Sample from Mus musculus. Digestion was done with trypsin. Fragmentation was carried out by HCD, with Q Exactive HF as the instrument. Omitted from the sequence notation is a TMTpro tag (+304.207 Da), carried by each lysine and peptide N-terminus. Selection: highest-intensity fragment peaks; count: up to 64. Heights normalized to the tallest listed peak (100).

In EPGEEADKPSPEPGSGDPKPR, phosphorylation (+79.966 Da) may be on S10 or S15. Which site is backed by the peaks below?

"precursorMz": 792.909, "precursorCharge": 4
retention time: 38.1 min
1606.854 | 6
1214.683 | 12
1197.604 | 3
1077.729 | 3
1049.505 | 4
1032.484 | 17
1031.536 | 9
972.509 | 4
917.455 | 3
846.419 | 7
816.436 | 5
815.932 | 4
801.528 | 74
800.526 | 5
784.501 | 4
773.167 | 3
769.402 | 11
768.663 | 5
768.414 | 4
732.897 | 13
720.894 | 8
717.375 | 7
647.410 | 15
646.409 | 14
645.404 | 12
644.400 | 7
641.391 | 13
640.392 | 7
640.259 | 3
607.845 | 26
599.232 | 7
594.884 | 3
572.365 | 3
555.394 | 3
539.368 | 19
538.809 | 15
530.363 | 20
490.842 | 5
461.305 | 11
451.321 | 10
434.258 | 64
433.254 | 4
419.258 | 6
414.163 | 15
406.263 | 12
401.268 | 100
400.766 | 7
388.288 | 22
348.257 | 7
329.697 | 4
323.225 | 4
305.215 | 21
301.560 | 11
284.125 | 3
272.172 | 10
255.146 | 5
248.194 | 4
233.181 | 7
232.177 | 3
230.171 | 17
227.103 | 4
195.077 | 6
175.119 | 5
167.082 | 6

EPGEEADKPS[+79.9663]PEPGSGDPKPR, with S10 as the site. The signal assigned to y9++ at 607.845, y11++ at 720.894 and y9+ at 1214.683 is compatible with S10 and not with S15.

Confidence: 99%
Interpreted peaks:
* 175.119 = y1+
* 227.103 = int PE
* 255.146 = y2-NH3+
* 272.172 = y2+
* 284.125 = int PGE
* 305.215 = cleaved tag
* 401.268 = y4++
* 406.263 = a1+
* 414.163 = int PGSGD
* 434.258 = b1+
* 530.363 = int KP
* 599.232 = int PGEEAD
* 607.845 = y9++
* 717.375 = b4+
* 720.894 = y11++
* 732.897 = b8++
* 768.414 = prec-H3PO4++++
* 768.663 = prec-H3PO4++++ iso1
* 784.501 = y4-NH3+
* 801.528 = y4+
* 815.932 = b10-H3PO4++
* 816.436 = b10-H3PO4++ iso1
* 846.419 = b5+
* 917.455 = b6+
* 1032.484 = b7+
* 1214.683 = y9+
* 1606.854 = y13-H3PO4+